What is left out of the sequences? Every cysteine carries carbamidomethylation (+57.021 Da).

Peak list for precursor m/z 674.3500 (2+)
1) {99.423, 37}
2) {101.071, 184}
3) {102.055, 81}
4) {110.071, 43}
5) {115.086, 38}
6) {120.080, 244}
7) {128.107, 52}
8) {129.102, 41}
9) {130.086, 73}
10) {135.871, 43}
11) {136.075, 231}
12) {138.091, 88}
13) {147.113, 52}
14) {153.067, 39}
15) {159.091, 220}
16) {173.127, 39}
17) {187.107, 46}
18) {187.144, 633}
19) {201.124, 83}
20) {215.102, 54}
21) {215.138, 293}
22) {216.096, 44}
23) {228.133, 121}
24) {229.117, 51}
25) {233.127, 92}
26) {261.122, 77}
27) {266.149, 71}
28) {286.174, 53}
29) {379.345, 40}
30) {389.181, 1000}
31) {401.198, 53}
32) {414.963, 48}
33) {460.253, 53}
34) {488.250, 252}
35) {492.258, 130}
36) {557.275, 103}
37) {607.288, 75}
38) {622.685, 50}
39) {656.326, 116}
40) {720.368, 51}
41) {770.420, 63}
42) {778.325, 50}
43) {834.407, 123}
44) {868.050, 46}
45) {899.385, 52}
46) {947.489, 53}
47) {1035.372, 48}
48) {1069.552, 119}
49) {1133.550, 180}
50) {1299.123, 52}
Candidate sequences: {"TIADINIDM(ox)IGR": "99%"}
Mods: oxidation on M9; Calculated monoisotopic mass: 1346.6864 Da; Precursor mass error: -0.7 ppm; Matched intensity: 30%; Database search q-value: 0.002; Source protein: Peptidase family M28 (SAMN05444388_102191, A0A1M5IP66); Position in protein: 207-218; Precursor neutral mass: 1346.685 Da; Cleavage: one end was not made by the enzyme; Stretches of unproven order: T1-I2, M9-R12
What each peak is:
187.144,a2
215.138,b2
286.174,b3
401.198,b4
492.258,y4
607.288,y5
720.368,y6
834.407,y7
947.489,y8
1069.552,y10-CH4SO
1133.550,y10

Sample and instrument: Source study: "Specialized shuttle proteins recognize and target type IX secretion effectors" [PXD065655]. Sample: Flavobacterium johnsoniae. Recorded for this sample: strain: CJ1827 (streptomycin-resistant derivative of ATCC 17061); material: cell lysate; medium: Casitone Yeast Extract (CYE); extract: anti-GFP co-immunoprecipitation after DSSO cross-linking. Digestion of the proteins employed trypsin. Which instrument? Q Exactive Plus. Charge deconvolution was applied to those fragments whose charge was readable.